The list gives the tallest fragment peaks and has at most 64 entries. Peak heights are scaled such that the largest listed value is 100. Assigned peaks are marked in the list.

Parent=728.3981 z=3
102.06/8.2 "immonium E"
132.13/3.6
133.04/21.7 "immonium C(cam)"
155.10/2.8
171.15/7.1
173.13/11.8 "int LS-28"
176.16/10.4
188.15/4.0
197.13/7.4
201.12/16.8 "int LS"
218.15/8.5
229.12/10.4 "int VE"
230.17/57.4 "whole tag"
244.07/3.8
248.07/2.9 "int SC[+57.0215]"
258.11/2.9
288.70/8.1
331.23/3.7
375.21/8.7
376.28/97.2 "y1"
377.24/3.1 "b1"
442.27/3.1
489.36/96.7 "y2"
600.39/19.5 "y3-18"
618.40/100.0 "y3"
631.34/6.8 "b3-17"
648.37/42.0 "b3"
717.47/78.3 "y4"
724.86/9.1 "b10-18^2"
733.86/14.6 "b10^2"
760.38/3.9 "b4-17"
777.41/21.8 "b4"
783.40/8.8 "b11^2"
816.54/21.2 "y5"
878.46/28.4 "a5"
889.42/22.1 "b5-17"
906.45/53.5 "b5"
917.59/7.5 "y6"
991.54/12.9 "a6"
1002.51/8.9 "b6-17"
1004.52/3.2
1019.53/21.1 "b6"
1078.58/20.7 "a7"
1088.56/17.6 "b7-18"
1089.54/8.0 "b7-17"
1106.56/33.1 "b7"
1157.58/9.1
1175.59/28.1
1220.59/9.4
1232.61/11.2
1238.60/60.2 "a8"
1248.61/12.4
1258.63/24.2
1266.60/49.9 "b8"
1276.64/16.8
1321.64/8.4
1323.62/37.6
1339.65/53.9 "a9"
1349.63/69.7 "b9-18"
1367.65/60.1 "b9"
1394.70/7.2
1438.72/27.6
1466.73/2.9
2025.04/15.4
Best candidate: [+229.1629]-FRDEELSC[+57.0215]TVVELK[+229.1629]
Confidence: firm, 99%
Lower-ranked matches: n/a
Error: +0.7 ppm; Share of listed intensity explained: 80%; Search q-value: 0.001; Measured neutral mass: 2182.172 Da; Stretches of unproven order: R2-D3

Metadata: Organism(s): Homo sapiens. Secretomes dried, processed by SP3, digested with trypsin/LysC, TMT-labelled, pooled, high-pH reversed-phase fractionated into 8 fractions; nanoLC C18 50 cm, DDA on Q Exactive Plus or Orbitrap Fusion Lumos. Conditions of this sample: material: secretome (cell culture supernatant). Proteolytic enzyme: trypsin.